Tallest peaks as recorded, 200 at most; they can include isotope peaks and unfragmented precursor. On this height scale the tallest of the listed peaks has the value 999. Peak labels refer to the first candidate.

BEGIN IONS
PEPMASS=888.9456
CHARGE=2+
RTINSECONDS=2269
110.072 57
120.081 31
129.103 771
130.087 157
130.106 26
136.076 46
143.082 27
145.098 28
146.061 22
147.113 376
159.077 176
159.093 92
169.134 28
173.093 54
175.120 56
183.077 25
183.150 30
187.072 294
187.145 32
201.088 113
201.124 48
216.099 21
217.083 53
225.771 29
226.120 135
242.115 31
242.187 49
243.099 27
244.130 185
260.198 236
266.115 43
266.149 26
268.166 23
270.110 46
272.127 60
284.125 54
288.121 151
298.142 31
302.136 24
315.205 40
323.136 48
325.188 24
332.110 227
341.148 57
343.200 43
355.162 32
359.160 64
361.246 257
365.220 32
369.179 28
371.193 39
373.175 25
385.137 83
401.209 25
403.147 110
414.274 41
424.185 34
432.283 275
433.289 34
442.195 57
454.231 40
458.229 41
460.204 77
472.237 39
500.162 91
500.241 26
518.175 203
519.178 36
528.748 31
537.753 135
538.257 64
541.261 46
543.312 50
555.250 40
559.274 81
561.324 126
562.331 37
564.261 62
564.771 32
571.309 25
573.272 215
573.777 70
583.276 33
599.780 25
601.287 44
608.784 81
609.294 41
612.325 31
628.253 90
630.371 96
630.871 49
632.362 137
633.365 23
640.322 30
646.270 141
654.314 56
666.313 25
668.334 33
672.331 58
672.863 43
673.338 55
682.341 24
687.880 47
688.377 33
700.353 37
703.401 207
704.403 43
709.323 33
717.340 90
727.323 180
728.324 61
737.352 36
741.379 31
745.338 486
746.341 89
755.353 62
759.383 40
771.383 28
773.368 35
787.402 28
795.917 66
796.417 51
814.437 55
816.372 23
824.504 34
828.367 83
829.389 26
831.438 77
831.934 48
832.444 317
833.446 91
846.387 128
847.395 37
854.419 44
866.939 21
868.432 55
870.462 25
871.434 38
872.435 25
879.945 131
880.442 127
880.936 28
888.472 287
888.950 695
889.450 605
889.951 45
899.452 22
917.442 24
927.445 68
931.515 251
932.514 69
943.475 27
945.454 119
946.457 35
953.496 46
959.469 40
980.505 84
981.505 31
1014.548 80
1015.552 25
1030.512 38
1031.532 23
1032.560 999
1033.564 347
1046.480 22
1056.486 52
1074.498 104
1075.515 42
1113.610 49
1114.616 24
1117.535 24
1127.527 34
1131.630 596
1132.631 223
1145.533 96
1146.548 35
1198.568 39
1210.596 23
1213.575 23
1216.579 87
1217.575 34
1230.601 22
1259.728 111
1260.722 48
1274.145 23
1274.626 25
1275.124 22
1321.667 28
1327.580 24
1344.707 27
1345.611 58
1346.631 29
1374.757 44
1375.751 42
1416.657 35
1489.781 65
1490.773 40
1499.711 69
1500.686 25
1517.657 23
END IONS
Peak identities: 147.113 -> y(1) +K | 260.198 -> y(2) +L | 361.246 -> y(3) +T | 432.283 -> y(4) +A | 561.324 -> y(5) +E | 632.362 -> y(6) +A | 703.401 -> y(7) +A | 832.444 -> y(8) +E | 931.515 -> y(9) +V | 1032.560 -> y(10) +T | 1131.630 -> y(11) +V | 1259.728 -> y(12) +K | 630.371 -> y(12)^2+ | 1374.757 -> y(13) +D | 687.880 -> y(13)^2+ | 1489.781 -> y(14) +D | 795.917 -> y(15)^2+ +T | 831.438 -> y(16)^2+ +A | 187.072 -> b(2) +DA | 288.121 -> b(3) +T | 403.147 -> b(4) +D | 518.175 -> b(5) +D | 646.270 -> b(6) +K | 745.338 -> b(7) +V | 846.387 -> b(8) +T | 945.454 -> b(9) +V | 1074.498 -> b(10) +E | 537.753 -> b(10)^2+ | 1145.533 -> b(11) +A | 573.272 -> b(11)^2+ | 1216.579 -> b(12) +A | 608.784 -> b(12)^2+ | 1345.611 -> b(13) +E | 1416.657 -> b(14) +A | 129.103 -> y(1)-H2O | 130.087 -> y(1)-NH3 | 242.187 -> y(2)-H2O | 414.274 -> y(4)-H2O | 543.312 -> y(5)-H2O | 814.437 -> y(8)-H2O | 1014.548 -> y(10)-H2O | 1113.610 -> y(11)-H2O | 787.402 -> y(15)-NH3^2+ | 270.110 -> b(3)-H2O | 385.137 -> b(4)-H2O | 500.162 -> b(5)-H2O | 628.253 -> b(6)-H2O | 727.323 -> b(7)-H2O | 927.445 -> b(9)-H2O | 1056.486 -> b(10)-H2O | 528.748 -> b(10)-H2O^2+ | 1127.527 -> b(11)-H2O | 564.261 -> b(11)-H2O^2+ | 1198.568 -> b(12)-H2O | 599.780 -> b(12)-H2O^2+ | 1500.686 -> b(15)-NH3 | 159.077 -> a(2) | 717.340 -> a(7) | 1117.535 -> a(11) | 879.945 -> precursor-H2O^2+ | 888.950 -> precursor^2+ | 143.082 -> internal AA | 145.098 -> internal AT-CO | 173.093 -> internal AT | 183.077 -> internal EA-H2O | 201.088 -> internal EA | 201.124 -> internal VT | 217.083 -> internal TD | 244.130 -> internal DK | 272.127 -> internal EAA | 284.125 -> internal EAT-H2O | 302.136 -> internal EAT | 332.110 -> internal TDD | 343.200 -> internal DKV | 359.160 -> internal DDK | 371.193 -> internal VEAA | 373.175 -> internal AEAT | 458.229 -> internal DDKV | 460.204 -> internal TDDK | 130.106 -> y(1)-H2O 13C | 433.289 -> y(4) 13C | 519.178 -> b(5) 13C | 538.257 -> b(10)^2+ 13C | 562.331 -> y(5) 13C | 573.777 -> b(11)^2+ 13C | 630.871 -> y(12)^2+ 13C | 633.365 -> y(6) 13C | 688.377 -> y(13)^2+ 13C | 704.403 -> y(7) 13C | 728.324 -> b(7)-H2O 13C | 746.341 -> b(7) 13C | 796.417 -> y(15)^2+ 13C | 831.934 -> y(16)^2+ 13C | 833.446 -> y(8) 13C | 847.395 -> b(8) 13C | 880.442 -> precursor-H2O^2+ 13C | 889.450 -> precursor^2+ 13C | 889.951 -> precursor^2+ 13C2 | 932.514 -> y(9) 13C | 946.457 -> b(9) 13C | 1015.552 -> y(10)-H2O 13C | 1033.564 -> y(10) 13C | 1114.616 -> y(11)-H2O 13C | 1132.631 -> y(11) 13C | 1217.575 -> b(12) 13C | 1260.722 -> y(12) 13C | 1375.751 -> y(13) 13C | 1490.773 -> y(14) 13C
Leading candidate: DATDDKVTVEAAEATLK 99%
PTMs: none
Molecular formula: C74H125N19O31
Calculated mass: 1775.8789 Da
Precursor mass error: -1.3 ppm
Explained intensity: 79%
Bonds covered: 16 of 16
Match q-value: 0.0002

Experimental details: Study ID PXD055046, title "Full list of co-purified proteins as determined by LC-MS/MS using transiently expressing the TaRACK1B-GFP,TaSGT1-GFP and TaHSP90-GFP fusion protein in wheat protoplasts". organism=Triticum aestivum. GFP-tagged wheat proteins TaRACK1B, TaSGT1 and TaHSP90 were transiently expressed in wheat protoplasts and immunoprecipitated to identify their co-purifying interacting proteins by LC-MS/MS. Each run holds the pull-down of one bait protein. The protein sample was treated with trypsin for digestion. Fragmentation was done with HCD.